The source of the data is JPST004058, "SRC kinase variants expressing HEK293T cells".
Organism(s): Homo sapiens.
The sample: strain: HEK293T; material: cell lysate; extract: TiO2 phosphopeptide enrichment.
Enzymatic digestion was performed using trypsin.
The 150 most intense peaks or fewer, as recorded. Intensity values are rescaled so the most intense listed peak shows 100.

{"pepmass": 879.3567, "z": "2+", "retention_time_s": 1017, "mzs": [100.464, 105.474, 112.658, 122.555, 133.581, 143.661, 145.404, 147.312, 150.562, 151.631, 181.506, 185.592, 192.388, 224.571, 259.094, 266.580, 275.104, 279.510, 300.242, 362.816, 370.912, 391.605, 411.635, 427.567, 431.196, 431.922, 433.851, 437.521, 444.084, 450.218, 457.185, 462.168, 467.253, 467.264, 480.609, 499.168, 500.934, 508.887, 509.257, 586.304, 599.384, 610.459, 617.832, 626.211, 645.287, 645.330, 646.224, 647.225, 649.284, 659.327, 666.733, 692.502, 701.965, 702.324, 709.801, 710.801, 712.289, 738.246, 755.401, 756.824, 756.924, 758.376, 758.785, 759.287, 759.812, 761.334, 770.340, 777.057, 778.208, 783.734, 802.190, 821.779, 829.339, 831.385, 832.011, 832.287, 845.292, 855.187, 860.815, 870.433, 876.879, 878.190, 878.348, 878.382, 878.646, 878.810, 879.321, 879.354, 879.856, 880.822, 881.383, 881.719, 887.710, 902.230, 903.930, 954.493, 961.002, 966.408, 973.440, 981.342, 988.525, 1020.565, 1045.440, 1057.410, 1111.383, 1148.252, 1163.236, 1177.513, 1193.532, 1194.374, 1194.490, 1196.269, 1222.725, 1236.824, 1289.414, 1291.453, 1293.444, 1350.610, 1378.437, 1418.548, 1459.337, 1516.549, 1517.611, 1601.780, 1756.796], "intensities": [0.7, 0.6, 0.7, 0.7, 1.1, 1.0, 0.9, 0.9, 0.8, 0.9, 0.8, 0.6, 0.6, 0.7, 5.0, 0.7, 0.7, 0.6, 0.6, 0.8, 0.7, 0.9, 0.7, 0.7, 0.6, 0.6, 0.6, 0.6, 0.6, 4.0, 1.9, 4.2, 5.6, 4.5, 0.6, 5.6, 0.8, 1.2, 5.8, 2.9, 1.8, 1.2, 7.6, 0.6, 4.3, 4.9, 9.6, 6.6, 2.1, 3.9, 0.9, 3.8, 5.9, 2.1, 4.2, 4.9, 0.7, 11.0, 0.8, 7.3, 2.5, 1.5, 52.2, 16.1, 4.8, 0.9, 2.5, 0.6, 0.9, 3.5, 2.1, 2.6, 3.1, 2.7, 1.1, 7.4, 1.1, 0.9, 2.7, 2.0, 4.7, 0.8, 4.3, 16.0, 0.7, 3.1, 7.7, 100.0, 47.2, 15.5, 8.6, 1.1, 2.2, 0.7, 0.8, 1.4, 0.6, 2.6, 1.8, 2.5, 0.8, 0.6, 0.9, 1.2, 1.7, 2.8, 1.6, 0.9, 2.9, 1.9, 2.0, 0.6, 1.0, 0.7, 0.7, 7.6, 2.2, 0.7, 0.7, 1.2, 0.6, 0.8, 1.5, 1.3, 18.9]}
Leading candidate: IQPQPPDEDGDHS(+79.97)DK [90%]
Chemical formula: C69H105N20O32P; Monoisotopic mass: 1756.6941 Da; Mass error: +2.7 ppm; Matched intensity: 48%; Backbone bonds with an ion: 4 of 14; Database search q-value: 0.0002; Protein's organism: Homo sapiens; Observed mass: 1756.699 Da; Order not fixed by the main ion series: I1-Q2, P3-Q4, P6-D9, G10-K15
Fragment ions:
y6	738.246
y10	1194.374
y11	1291.453
y11^2	646.224
y13	1516.549
y13^2	758.785
b4	467.264
y13-98^2	709.801
b7-18	758.376
precursor^2	879.354
y13^2 iso1	759.287
precursor^2 iso1	879.856